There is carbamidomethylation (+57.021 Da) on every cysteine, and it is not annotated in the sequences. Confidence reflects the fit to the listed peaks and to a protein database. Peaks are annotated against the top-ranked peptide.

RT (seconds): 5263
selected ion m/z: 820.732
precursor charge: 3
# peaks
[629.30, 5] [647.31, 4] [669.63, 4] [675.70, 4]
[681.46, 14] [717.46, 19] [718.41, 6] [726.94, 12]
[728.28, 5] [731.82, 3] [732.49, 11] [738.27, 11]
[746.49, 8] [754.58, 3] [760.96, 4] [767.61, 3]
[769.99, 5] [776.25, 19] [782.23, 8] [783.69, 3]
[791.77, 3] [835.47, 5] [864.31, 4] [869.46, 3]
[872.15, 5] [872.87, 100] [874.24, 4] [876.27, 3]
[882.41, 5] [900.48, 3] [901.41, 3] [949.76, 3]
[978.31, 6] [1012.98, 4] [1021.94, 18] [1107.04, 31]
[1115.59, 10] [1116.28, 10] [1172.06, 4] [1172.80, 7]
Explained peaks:
872.87  b14++
717.46  y8
1021.94  b18++
681.46  b18+++
726.94  b12++
1115.59  b20++
1172.06  b21++
Call: DTNERFYVRGVDYQPGGSSTLV
Assignment confidence: 0.99
Mods: none | Formula: C107H162N30O37 | Calculated mass: 2459.1717 Da | Backbone bonds with an ion: 5 of 21 | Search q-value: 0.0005 | Protein match: 1,3-beta-glucanosyltransferase gas5 (gas5, O13692) | Neutral mass: 2459.174 Da | Stretches of unproven order: D1-D12, Y13-Q14, P15-S18, S19-T20

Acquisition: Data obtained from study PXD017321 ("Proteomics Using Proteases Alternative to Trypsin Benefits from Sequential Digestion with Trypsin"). Organism(s): Schizosaccharomyces pombe OY26. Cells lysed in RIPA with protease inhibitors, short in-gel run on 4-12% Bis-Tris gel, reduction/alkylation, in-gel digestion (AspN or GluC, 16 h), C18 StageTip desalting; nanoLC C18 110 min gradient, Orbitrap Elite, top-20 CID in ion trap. Experimental condition: strain: oy26; material: whole cell lysate; extract: in-gel digest with AspN. Digest: Asp-N. Instrument used: LTQ Orbitrap Elite. Fragmentation used: CID. Fragments were measured at unit resolution, so match them within 0.5 m/z.